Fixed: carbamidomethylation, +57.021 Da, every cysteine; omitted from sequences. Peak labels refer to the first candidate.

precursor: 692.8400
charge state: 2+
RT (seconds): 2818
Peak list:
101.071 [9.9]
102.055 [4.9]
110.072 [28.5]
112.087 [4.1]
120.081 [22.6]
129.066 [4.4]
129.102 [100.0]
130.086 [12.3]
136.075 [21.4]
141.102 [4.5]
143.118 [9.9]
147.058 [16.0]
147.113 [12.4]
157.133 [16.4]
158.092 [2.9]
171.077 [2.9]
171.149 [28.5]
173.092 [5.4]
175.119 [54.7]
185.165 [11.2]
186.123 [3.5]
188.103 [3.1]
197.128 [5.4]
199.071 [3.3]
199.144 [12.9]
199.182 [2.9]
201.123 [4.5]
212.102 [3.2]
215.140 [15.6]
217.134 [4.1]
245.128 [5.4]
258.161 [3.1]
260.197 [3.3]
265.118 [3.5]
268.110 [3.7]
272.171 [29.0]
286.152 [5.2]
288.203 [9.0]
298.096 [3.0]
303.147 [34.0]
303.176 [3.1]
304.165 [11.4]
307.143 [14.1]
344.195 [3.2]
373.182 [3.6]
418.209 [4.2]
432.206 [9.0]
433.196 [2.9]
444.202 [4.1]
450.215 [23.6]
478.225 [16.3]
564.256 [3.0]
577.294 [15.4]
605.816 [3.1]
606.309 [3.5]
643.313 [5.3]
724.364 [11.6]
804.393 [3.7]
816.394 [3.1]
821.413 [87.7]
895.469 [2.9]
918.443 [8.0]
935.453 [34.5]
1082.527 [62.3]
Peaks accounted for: [(112.087, "Imm-R-NH3"), (120.081, "Imm-F"), (147.058, "a1"), (158.092, "y1-NH3"), (175.119, "y1"), (201.123, "internal VT"), (212.102, "internal NP"), (217.134, "internal PF-CO"), (245.128, "internal PF"), (303.147, "b2"), (344.195, "internal PFV"), (432.206, "b3-H2O"), (433.196, "b3-NH3"), (450.215, "b3"), (478.225, "y4"), (564.256, "b4"), (577.294, "y5"), (605.816, "y10^2"), (643.313, "b5-H2O"), (724.364, "y6"), (804.393, "y7-NH3"), (821.413, "y7"), (918.443, "y8-NH3"), (935.453, "y8"), (1082.527, "y9")]
Match: (carb)-MKFNPFVTSDR
Confidence: 99%
Other possibilities: none
Modifications: carbamylation on the N-terminus
Molecular formula: C61H93N17O18S
Calculated monoisotopic mass: 1383.6605 Da
Explained intensity: 51%
Neutral mass: 1383.665 Da
Residues the ladder does not order: T8-D10

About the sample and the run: The biological source of the sample is Homo sapiens. Conditions of this sample: strain: HUVEC (primary human umbilical vein endothelial cells); material: endothelial cells; treatment: interleukin 1-beta; extract: nuclear protein fraction; method: label-free DDA, Q Exactive. Protein cleavage by trypsin. Ion dissociation was performed by HCD.